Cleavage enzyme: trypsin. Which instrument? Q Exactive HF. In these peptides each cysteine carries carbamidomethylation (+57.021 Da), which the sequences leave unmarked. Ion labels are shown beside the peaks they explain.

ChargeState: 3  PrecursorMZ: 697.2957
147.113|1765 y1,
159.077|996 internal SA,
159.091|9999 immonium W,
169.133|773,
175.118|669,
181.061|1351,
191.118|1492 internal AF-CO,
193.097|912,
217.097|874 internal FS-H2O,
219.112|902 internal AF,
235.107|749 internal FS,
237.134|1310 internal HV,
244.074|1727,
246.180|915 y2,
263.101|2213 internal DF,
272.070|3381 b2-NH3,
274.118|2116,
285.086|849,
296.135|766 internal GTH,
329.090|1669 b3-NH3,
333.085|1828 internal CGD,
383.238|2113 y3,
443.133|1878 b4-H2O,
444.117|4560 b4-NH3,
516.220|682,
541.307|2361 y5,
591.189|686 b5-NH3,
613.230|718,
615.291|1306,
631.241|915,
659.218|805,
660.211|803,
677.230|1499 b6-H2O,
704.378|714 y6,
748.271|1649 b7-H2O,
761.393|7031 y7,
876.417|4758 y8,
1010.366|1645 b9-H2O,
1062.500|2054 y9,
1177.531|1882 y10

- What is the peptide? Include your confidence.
  QCGDFSAFDWDGYGTHVK
Confidence in the match: 99%

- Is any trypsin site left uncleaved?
  None.

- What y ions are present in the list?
  y1, y2, y3, y5, y6, y7, y8, y9 and y10.

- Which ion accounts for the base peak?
  Peak m/z 159.091 -> immonium W: the immonium ion of tryptophan.